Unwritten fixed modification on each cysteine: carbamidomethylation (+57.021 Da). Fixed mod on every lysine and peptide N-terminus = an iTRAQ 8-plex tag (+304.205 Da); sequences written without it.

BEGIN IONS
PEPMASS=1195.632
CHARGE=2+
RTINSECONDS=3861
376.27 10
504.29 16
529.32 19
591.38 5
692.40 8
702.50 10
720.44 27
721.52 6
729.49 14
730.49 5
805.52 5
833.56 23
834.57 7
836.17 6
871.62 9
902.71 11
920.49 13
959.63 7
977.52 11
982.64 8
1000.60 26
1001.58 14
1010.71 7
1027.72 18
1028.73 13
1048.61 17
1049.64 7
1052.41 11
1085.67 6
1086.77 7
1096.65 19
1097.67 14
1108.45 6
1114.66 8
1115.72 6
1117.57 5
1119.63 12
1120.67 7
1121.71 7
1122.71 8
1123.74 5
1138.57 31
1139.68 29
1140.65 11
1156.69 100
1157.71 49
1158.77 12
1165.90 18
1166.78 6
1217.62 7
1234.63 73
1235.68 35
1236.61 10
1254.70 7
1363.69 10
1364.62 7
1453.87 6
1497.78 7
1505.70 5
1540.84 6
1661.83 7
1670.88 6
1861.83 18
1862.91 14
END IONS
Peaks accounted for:
529.32 → y4
729.49 → y6 +AE
1027.72 → y9 +AAR
1156.69 → y10 +E
1670.88 → y16
836.17 → y16++
376.27 → b1 +A
504.29 → b2 +Q
591.38 → b3 +S
720.44 → b4 +E
833.56 → b5 +L
920.49 → b6 +S
977.52 → b7 +G
1048.61 → b8 +A
1119.63 → b9 +A
1234.63 → b10 +D
1363.69 → b11 +E
1505.70 → b13 +AA
1661.83 → b14 +R
1861.83 → b16 +AE
1010.71 → y9-NH3
1254.70 → y11-NH3
1453.87 → y14-NH3
1540.84 → y15-NH3
702.50 → b4-H2O
959.63 → b7-H2O
1217.62 → b10-NH3
692.40 → a4
805.52 → a5
721.52 → b4 M+1
730.49 → y6 M+1
834.57 → b5 M+1
1028.73 → y9 M+1
1049.64 → b8 M+1
1120.67 → b9 M+1
1157.71 → y10 M+1
1235.68 → b10 M+1
1364.62 → b11 M+1
1862.91 → b16 M+1
Peptide call: AQSELSGAADEAARAEIQIR - confident, 99%
PTMs: only the fixed ones | Formula: C92[13C]7H168N31[15N]O36 | Monoisotopic mass: 2389.2504 Da | Matched intensity: 68% | Backbone bonds with an ion: 14 of 19 | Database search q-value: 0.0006 | Precursor neutral mass: 2389.249 Da

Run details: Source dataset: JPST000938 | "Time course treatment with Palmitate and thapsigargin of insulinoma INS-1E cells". The sample derives from Rattus rattus. Digestion: trypsin. The measurements used LTQ Orbitrap Velos as the mass spectrometer and CID for fragmentation. The fragment scans are low resolution (about ±0.5 m/z).